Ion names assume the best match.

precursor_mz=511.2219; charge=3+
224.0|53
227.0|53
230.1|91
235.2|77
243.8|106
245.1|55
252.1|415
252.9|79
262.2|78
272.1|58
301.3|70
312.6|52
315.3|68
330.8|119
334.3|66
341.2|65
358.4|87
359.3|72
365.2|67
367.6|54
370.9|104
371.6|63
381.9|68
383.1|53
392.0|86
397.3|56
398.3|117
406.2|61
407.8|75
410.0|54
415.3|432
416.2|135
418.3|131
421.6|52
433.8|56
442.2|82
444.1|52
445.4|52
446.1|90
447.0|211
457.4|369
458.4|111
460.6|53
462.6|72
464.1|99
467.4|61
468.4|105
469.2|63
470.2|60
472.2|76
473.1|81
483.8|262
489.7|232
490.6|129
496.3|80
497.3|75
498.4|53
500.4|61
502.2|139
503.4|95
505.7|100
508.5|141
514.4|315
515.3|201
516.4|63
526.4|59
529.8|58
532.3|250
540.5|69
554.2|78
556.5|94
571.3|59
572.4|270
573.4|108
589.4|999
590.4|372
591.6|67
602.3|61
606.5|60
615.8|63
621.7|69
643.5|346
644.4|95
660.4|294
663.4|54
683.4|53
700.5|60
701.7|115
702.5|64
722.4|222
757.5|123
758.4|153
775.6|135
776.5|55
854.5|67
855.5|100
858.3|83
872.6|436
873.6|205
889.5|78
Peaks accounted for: [(235.2, "b(2)-NH3"), (252.1, "b(2)"), (262.2, "y(2)"), (330.8, "y(6)++"), (397.3, "b(3)-H2O"), (398.3, "b(3)-NH3"), (415.3, "b(3)"), (416.2, "b(3) isotope"), (418.3, "y(3)"), (496.3, "b(4)-H2O"), (514.4, "b(4)"), (532.3, "y(4)"), (589.4, "y(5)"), (590.4, "y(5) isotope"), (643.5, "b(5)"), (644.4, "b(5) isotope"), (660.4, "y(6)"), (683.4, "b(6)-NH3"), (757.5, "b(7)"), (758.4, "y(7)-NH3"), (775.6, "y(7)"), (776.5, "y(7) isotope"), (889.5, "y(9)")]
Call: NHYVEGGDAGNREN
Conf.: 99%
Formula: C61H90N22O25
Theoretical neutral mass: 1530.6447 Da
Mass error: -0.6 ppm
Share of listed intensity explained: 40%
Bond coverage: 10 of 13
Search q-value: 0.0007
Measured neutral mass: 1530.644 Da
Termini: one end was not made by the enzyme

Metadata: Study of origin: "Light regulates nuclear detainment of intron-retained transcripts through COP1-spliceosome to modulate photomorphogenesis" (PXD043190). Sampled organism(s): Arabidopsis thaliana. Conditions of this sample: genotype: DCS4 overexpression (Flag tag); treatment: immunoprecipitation bait DCS4 (Flag tag). The protease used was trypsin. The instrument in this experiment was Orbitrap Fusion; ions were fragmented by HCD. Fragment masses are of low resolution, good to about 0.5 m/z.